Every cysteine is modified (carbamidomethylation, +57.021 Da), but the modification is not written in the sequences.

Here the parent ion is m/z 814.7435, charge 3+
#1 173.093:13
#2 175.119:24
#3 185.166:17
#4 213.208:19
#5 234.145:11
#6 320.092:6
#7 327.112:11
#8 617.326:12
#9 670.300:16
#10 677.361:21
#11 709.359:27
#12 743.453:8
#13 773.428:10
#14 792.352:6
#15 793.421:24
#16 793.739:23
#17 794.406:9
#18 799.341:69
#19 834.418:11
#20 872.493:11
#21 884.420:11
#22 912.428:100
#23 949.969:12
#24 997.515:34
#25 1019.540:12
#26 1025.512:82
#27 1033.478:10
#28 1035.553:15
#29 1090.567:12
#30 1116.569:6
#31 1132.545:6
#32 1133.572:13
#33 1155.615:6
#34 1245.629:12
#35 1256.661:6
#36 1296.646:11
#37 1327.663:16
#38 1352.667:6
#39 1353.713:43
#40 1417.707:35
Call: CREQ(-17.03)LELIPTEAM(+15.99)VRPGQTSK (70%)
Neutral mass: 2441.209 Da
Peak labels:
* 234.145 = y2
* 617.326 = y6
* 773.428 = y7
* 872.493 = y8
* 1019.540 = y9
* 1090.567 = y10
* 1417.707 = y13
* 709.359 = y13^2
* 670.300 = b5
* 799.341 = b6
* 912.428 = b7
* 1025.512 = b8
* 1352.667 = b11
* 1155.615 = y11-CH4SO
* 1256.661 = y12-CH4SO
* 1353.713 = y13-CH4SO
* 677.361 = y13-CH4SO^2
* 997.515 = a8

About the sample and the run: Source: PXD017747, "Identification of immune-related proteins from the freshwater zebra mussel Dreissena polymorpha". Derived from Dreissena polymorpha. Proteolysis: trypsin. The measurements were made on Q Exactive HF.